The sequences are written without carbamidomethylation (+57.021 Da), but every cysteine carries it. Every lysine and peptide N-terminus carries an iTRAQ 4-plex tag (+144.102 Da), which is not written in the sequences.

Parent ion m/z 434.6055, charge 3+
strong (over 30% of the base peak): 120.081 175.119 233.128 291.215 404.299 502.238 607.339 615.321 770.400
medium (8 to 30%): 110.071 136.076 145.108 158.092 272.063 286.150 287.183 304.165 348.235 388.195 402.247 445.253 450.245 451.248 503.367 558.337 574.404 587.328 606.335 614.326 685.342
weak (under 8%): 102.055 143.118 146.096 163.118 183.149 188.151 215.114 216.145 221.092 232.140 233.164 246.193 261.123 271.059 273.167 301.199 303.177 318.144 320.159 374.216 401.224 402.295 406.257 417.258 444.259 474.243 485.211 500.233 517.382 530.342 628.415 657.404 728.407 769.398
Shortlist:
#1 AGDNILAVLK - 0.99
Intensity explained: 43%
Species: Mus musculus
Measured neutral mass: 1300.795 Da
Peak annotations:
145.108 cleaved tag
188.151 a1
216.145 b1
273.167 b2
291.215 y1
388.195 b3
404.299 y2
474.243 a4
485.211 b4-NH3
502.238 b4
503.367 y3
574.404 y4
587.328 a5
615.321 b5
728.407 b6

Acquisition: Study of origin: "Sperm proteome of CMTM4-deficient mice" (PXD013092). Taxonomy: Mus musculus. Experimental condition: material: sperm; itraq mix: Cmtm4 knockout and wild type. Digestion enzyme: trypsin. Instrument of acquisition: Q Exactive.